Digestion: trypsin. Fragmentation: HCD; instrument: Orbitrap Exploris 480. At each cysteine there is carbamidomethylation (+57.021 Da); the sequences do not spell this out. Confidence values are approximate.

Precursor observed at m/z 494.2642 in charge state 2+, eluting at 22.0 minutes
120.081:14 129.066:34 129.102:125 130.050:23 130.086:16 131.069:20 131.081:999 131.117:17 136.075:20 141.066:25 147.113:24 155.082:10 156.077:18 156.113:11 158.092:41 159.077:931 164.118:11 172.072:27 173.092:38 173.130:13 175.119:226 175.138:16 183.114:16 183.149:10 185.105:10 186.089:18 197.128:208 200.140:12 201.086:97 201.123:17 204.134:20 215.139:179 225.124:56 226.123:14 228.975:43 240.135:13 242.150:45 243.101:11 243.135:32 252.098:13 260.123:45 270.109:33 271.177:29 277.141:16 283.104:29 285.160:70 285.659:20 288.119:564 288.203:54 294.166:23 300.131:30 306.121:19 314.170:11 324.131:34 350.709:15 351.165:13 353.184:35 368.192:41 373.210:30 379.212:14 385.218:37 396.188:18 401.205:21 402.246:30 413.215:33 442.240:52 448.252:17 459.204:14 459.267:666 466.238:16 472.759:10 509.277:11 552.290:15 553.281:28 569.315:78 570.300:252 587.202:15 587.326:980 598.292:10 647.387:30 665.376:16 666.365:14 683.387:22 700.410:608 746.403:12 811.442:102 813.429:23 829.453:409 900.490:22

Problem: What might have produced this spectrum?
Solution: {"SAEIQGNIR": "99%"}

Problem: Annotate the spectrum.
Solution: 175.119 (y(1) +R); 288.203 (y(2) +I); 402.246 (y(3) +N); 459.267 (y(4) +G); 587.326 (y(5) +Q); 294.166 (y(5)^2+); 700.410 (y(6) +I); 350.709 (y(6)^2+); 829.453 (y(7) +E); 900.490 (y(8) +A); 159.077 (b(2) +SA); 288.119 (b(3) +E); 401.205 (b(4) +I); 158.092 (y(1)-NH3); 271.177 (y(2)-NH3); 385.218 (y(3)-NH3); 442.240 (y(4)-NH3); 570.300 (y(5)-NH3); 683.387 (y(6)-NH3); 811.442 (y(7)-H2O); 141.066 (b(2)-H2O); 270.109 (b(3)-H2O); 131.081 (a(2)); 260.123 (a(3)); 373.210 (a(4)); 172.072 (internal GN); 173.092 (internal AE-CO); 186.089 (internal QG); 201.086 (internal AE); 215.139 (internal EI-CO); 225.124 (internal EI-H2O); 242.150 (internal IQ); 243.135 (internal EI); 300.131 (internal QGN); 314.170 (internal AEI); 413.215 (internal IQGN)

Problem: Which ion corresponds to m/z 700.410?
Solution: That's y(6) at m/z 700.410, in other words the last 6 residues (IQGNIR), charge 1+.